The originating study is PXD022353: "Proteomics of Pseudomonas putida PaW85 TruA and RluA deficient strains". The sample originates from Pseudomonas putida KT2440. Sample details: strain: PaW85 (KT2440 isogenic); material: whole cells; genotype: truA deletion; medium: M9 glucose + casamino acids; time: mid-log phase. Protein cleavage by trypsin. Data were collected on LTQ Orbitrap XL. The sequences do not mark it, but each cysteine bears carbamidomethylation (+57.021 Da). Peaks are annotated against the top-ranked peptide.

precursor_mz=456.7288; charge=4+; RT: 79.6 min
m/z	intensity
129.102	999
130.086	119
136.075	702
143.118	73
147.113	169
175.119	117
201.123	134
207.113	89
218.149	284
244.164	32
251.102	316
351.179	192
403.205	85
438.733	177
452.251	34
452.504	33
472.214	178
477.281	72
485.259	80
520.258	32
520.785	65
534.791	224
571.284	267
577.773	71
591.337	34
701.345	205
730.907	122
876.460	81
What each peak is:
y1 +K	147.113
y2 +A	218.149
y8	876.460
y8++	438.733
y9++ +Y	520.258
y10++ +D	577.773
b4	472.214
b5 +V	571.284
y1-H2O	129.102
y1-NH3	130.086
y2-NH3	201.123
immonium Y	136.075
Putative peptide: NKDNVVDYGPNFKDAK, probability 90%
PTMs: none; Elemental formula: C80H122N22O27; Explained intensity: 64%; Backbone bonds with an ion: 7 of 15; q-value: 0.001; Source protein: Choline / betaine / carnitine ABC transporter-substrate binding protein BetX (betX, Q88M34); Location: 100-115; Order not fixed by the main ion series: N1-N4, G9-D14